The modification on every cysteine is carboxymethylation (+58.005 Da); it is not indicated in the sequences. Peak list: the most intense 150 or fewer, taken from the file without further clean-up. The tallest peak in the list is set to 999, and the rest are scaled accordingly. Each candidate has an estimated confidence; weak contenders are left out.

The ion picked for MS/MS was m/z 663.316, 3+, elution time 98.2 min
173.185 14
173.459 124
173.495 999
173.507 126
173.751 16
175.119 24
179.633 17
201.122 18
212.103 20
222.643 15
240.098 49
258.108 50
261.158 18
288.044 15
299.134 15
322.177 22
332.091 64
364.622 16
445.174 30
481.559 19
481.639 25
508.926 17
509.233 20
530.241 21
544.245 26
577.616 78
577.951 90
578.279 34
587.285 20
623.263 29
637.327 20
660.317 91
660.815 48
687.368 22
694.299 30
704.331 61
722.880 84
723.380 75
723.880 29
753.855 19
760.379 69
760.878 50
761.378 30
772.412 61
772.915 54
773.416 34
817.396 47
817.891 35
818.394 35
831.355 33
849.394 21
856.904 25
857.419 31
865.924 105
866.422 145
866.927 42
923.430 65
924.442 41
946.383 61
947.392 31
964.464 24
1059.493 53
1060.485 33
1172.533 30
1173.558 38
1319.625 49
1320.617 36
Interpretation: AADPNSIFLIDHAWTCR, probability 99%
Modifications: only the fixed ones | Elemental formula: C88H130N24O27S | Theoretical neutral mass: 1986.9258 Da | Matched intensity: 37% | Backbone bonds with an ion: 11 of 16 | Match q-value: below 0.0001 | Neutral mass: 1986.926 Da
Ion assignments: 866.422 y14 2+ 13C; 865.924 y14 2+; 660.317 y10 2+; 577.951 y14 3+ 13C; 577.616 y14 3+; 760.379 y12 2+; 923.430 y15 2+; 946.383 y7; 258.108 b3; 760.878 y12 2+ 13C; 240.098 b3-H2O; 1319.625 y10; 660.815 y10 2+ 13C; 817.396 y13 2+; 866.927 y14 2+ 13C2; 1320.617 y10 13C; 817.891 y13 2+ 13C; 818.394 y13 2+ 13C2; 831.355 y6; 947.392 y7 13C; 857.419 y14-NH3 2+; 761.378 y12 2+ 13C2; 694.299 y5; 623.263 y4; 856.904 y14-H2O 2+; 175.119 y1; 530.241 y8 2+; 299.134 internal PNS

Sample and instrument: The specimen is from Sus scrofa. Conditions of this sample: material: vocal fold; treatment: native (not decellularized). enzyme=trypsin. The mass spectrometer was Orbitrap Fusion.